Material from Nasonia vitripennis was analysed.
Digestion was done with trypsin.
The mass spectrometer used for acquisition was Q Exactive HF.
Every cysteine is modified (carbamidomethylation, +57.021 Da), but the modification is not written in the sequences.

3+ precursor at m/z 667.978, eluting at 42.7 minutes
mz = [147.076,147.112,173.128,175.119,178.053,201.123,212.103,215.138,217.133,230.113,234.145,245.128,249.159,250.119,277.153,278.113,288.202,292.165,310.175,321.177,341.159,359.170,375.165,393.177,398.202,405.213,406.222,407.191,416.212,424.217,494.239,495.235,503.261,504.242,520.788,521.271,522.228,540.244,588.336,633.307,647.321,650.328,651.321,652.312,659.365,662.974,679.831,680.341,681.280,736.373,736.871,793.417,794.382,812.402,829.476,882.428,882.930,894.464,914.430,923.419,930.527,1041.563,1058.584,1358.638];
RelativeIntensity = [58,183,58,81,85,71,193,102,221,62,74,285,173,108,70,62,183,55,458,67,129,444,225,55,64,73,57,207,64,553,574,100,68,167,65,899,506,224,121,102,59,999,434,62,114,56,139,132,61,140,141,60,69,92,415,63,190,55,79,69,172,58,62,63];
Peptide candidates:
- SSGM[Oxidation]SEDKLKEFFEHSK (90%)
Mods: oxidation on M4
Molecular formula: C86H132N22O31S
Calculated monoisotopic mass: 2000.9150 Da
Bond coverage: 6 of 16
Organism: Nasonia vitripennis
Precursor neutral mass: 2000.912 Da
Residues the ladder does not order: G3-M4, S5-K10, F12-H15
Peak annotations: y1 at 147.11; y2 at 234.15; y6 at 794.38; y7 at 923.42; y13^2 at 812.40; y15^2 at 914.43; y15-CH4SO^2 at 882.43; a2 at 147.08
Probably mixed in: LYQTPVGAVATSK (2+), giving b2 at 277.15; b3 at 405.21; y9 at 829.48; y10 at 930.53; y11 at 1058.58